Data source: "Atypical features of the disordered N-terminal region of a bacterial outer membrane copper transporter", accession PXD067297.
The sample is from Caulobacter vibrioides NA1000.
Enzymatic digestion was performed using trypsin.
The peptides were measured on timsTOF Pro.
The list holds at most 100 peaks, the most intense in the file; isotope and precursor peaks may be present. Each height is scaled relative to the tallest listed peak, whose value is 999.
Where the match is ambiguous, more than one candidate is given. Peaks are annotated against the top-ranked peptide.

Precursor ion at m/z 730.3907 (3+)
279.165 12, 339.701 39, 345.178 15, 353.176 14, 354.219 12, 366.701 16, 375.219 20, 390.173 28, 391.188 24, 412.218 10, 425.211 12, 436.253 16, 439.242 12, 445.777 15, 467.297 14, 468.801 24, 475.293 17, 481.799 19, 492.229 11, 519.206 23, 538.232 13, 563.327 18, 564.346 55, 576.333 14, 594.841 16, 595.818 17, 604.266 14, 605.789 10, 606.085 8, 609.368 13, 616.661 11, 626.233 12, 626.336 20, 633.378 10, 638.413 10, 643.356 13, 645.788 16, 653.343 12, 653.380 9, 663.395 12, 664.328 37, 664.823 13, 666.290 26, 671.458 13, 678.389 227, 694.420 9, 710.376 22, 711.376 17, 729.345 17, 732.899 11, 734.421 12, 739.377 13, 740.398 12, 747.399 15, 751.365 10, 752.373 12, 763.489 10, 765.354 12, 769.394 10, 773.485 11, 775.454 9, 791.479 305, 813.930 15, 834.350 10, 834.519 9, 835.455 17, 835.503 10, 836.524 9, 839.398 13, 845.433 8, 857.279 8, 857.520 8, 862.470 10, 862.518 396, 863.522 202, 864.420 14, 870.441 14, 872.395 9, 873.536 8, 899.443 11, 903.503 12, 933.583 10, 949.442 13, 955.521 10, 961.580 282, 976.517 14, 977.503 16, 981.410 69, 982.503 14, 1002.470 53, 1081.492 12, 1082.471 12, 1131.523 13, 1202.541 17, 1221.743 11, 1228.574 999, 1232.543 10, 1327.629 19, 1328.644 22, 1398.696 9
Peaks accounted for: 710.376 (y6+), 839.398 (y7+ +E), 1002.470 (y8+ +Y), 1131.523 (y9+ +E), 1228.574 (y10+ +P), 1327.629 (y11+ +V), 664.328 (y11++), 1398.696 (y12+ +A), 354.219 (b4+), 564.346 (b6+ +PL), 678.389 (b7+ +N), 339.701 (b7++), 791.479 (b8+ +L), 862.518 (b9+ +A), 961.580 (b10+ +V), 740.398 (b14++), 813.930 (b15++ +F), 345.178 (y3-H2O+), 605.789 (y10-H2O++), 834.519 (a9+), 933.583 (a10+), 519.206 (int PEYE), 711.376 (y6+ isotope), 863.522 (b9+ isotope)
Top candidate: KGPAPLNLAVPEYEFLSDTK 0.99
Monoisotopic mass: 2188.1416 Da; Explained intensity: 72%; Backbone bonds with an ion: 11 of 19; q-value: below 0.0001; Protein match: Ubiquinol-cytochrome c reductase iron-sulfur subunit (CCNA_00505, A0A0H3C5K1); Location: 160-179; Protein's organism: Caulobacter vibrioides; Neutral mass: 2188.150 Da; Residues the ladder does not order: K1-A4, P5-L6, L16-K20